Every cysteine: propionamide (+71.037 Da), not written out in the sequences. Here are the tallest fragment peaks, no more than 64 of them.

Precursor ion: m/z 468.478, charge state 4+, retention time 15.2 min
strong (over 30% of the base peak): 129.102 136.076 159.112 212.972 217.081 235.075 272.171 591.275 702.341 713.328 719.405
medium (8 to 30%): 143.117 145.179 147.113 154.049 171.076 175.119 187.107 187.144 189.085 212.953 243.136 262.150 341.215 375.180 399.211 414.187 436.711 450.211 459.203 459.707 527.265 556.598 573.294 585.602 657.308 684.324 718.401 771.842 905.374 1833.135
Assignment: VSELEKDTAANGEQHSR (secure)
PTMs: none; Explained intensity: 26%; Source protein: Rab11 family-interacting protein 3 (RAB11FIP3, A0A3Q1LHY8); Protein positions: 458-474; Observed mass: 1869.883 Da; Order not shown by the fragments: E3-E5, K6-A10, G12-E13
Annotated peaks:
591.275: y16+++
713.328: y6+
159.112: a2+
187.107: b2+
175.119: y1+
527.265: y4+
657.308: y12++
459.203: internal-SELE
399.211: y3+
414.187: y7++
262.150: y2+

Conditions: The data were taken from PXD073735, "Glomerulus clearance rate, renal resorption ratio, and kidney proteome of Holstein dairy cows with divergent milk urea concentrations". The sample is from Bos taurus. Recorded for this sample: strain: German Holstein; material: kidney cortex and medulla; medium: total mixed ration, 15% crude protein. Protease for the digest: trypsin. The instrument in this experiment was Q Exactive HF.